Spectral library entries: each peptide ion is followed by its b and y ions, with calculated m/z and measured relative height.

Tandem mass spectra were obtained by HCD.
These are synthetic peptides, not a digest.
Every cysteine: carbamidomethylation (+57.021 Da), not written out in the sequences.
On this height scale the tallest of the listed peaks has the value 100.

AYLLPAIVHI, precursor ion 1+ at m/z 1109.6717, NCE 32
235.108 : 60 "b2"
269.161 : 100 "y2"
348.192 : 96 "b3"
368.229 : 28 "y3"
461.276 : 23 "b4"
481.313 : 11 "y4"
558.329 : 7 "b5"
629.366 : 29 "b6"
649.403 : 57 "y6"
742.450 : 14 "b7"
762.487 : 7 "y7"
841.518 : 7 "b8"
978.577 : 10 "b9"

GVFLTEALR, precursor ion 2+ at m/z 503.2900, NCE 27
157.097 : 14 "b2"
175.119 : 4 "y1"
288.203 : 2 "y2"
295.169 : 2 "y5²⁺"
304.166 : 31 "b3"
351.711 : 1 "y6²⁺"
359.240 : 8 "y3"
417.250 : 3 "b4"
425.245 : 10 "y7²⁺"
488.283 : 18 "y4"
518.297 : 2 "b5"
589.330 : 100 "y5"
702.414 : 44 "y6"
831.461 : 3 "b8"
849.483 : 48 "y7"

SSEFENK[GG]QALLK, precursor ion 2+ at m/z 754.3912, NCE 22
147.113 : 57 "y1"
175.071 : 9 "b2"
260.197 : 66 "y2"
304.114 : 31 "b3"
373.281 : 33 "y3"
444.318 : 39 "y4"
451.182 : 25 "b4"
464.782 : 3 "y7²⁺"
529.304 : 4 "y8²⁺"
568.254 : 4 "b9²⁺"
572.377 : 38 "y5"
580.225 : 21 "b5"
602.838 : 100 "y9²⁺"
624.796 : 9 "b10²⁺"
667.359 : 75 "y10²⁺"
681.338 : 6 "b11²⁺"
694.268 : 10 "b6"
710.875 : 23 "y11²⁺"
814.515 : 27 "y6"
928.557 : 68 "y7"
936.406 : 24 "b7"
1057.600 : 69 "y8"
1064.464 : 17 "b8"
1135.501 : 18 "b9"
1204.668 : 36 "y9"
1248.585 : 41 "b10"
1361.670 : 48 "b11"

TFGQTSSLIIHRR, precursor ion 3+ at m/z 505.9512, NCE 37
175.119 : 17 "y1"
249.123 : 8 "b2"
404.269 : 1 "y6²⁺"
447.785 : 3 "y7²⁺"
468.279 : 3 "y3"
491.301 : 9 "y8²⁺"
541.825 : 23 "y9²⁺"
581.363 : 3 "y4"
605.854 : 10 "y10²⁺"
634.365 : 100 "y11²⁺"
694.447 : 2 "y5"
707.899 : 12 "y12²⁺"
1082.643 : 3 "y9"

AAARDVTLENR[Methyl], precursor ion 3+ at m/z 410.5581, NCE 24
143.081 : 11 "b2"
189.135 : 5 "y1"
243.127 : 5 "b5²⁺"
273.156 : 12 "y4²⁺"
292.661 : 3 "b6²⁺"
303.178 : 27 "y2"
323.680 : 3 "y5²⁺"
343.185 : 9 "b7²⁺"
370.220 : 1 "b4"
432.220 : 81 "y3"
485.247 : 12 "b5"
508.778 : 4 "y8²⁺"
544.296 : 100 "y9²⁺"
545.304 : 65 "y4"
579.815 : 56 "y10²⁺"
584.315 : 34 "b6"
646.352 : 20 "y5"
685.363 : 36 "b7"
798.447 : 4 "b8"
860.447 : 1 "y7"

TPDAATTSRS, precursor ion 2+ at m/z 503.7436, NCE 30
199.108 : 17 "b2"
314.135 : 13 "b3"
349.183 : 3 "y3"
385.172 : 11 "b4"
450.231 : 12 "y4"
451.222 : 6 "b9²⁺"
453.220 : 100 "y9²⁺"
456.209 : 9 "b5"
551.278 : 40 "y5"
622.315 : 41 "y6"
693.353 : 29 "y7"
808.380 : 49 "y8"
905.432 : 9 "y9"

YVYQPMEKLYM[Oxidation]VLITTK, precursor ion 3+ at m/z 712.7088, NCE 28
147.113 : 5 "y1"
248.160 : 4 "y2"
263.139 : 39 "b2"
349.208 : 9 "y3"
426.202 : 8 "b3"
462.292 : 4 "y4"
554.261 : 5 "b4"
575.376 : 3 "y5"
613.365 : 2 "y10²⁺"
674.445 : 2 "y6"
677.886 : 2 "y11²⁺"
743.406 : 3 "y12²⁺"
791.933 : 100 "y13²⁺"
821.480 : 3 "y7"
855.962 : 5 "y14²⁺"
937.494 : 34 "y15²⁺"
984.543 : 5 "y8"
987.028 : 4 "y16²⁺"
1097.627 : 4 "y9"
1225.722 : 2 "y10"
1582.858 : 2 "y13"

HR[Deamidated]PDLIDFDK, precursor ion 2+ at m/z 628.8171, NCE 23
147.113 : 5 "y1"
262.140 : 3 "y2"
295.151 : 44 "b2"
409.208 : 9 "y3"
481.745 : 2 "y8²⁺"
507.231 : 2 "b4"
524.235 : 4 "y4"
555.764 : 2 "b9²⁺"
560.288 : 10 "y9²⁺"
620.315 : 77 "b5"
733.399 : 2 "b6"
750.403 : 4 "y6"
848.426 : 6 "b7"
962.483 : 100 "y8"
995.495 : 2 "b8"
1110.521 : 4 "b9"
1119.568 : 3 "y9"

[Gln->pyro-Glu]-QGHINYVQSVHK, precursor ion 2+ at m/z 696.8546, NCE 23
147.113 : 13 "y1"
284.172 : 50 "y2"
306.120 : 59 "b3"
383.240 : 7 "y3"
419.204 : 61 "b4"
470.272 : 26 "y4"
505.738 : 1 "b9²⁺"
533.247 : 54 "b5"
544.298 : 4 "y9²⁺"
598.331 : 32 "y5"
612.828 : 23 "y10²⁺"
623.802 : 51 "b11²⁺"
696.310 : 100 "b6"
795.378 : 22 "b7"
860.462 : 30 "y7"
923.437 : 13 "b8"
974.505 : 55 "y8"
1010.469 : 4 "b9"
1087.589 : 14 "y9"
1109.537 : 6 "b10"
1246.596 : 6 "b11"

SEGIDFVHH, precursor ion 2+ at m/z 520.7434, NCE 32
156.077 : 50 "y1"
217.082 : 91 "b2"
274.103 : 81 "b3"
293.136 : 58 "y2"
327.653 : 3 "y5²⁺"
384.195 : 12 "y6²⁺"
387.187 : 3 "b4"
392.204 : 18 "y3"
412.706 : 8 "y7²⁺"
477.227 : 2 "y8²⁺"
539.273 : 31 "y4"
649.283 : 2 "b6"
654.299 : 100 "y5"
767.383 : 13 "y6"
824.405 : 99 "y7"
953.448 : 2 "y8"

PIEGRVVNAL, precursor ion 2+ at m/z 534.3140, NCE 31
132.102 : 9 "y1"
203.139 : 8 "y2"
211.144 : 20 "b2"
277.158 : 3 "b5²⁺"
317.182 : 2 "y3"
326.692 : 3 "b6²⁺"
340.187 : 5 "b3"
376.227 : 7 "b7²⁺"
433.248 : 22 "b8²⁺"
468.767 : 10 "b9²⁺"
553.309 : 4 "b5"
652.378 : 5 "b6"
728.441 : 21 "y7"
751.446 : 13 "b7"
857.484 : 100 "y8"
865.489 : 18 "b8"
936.526 : 9 "b9"
970.568 : 41 "y9"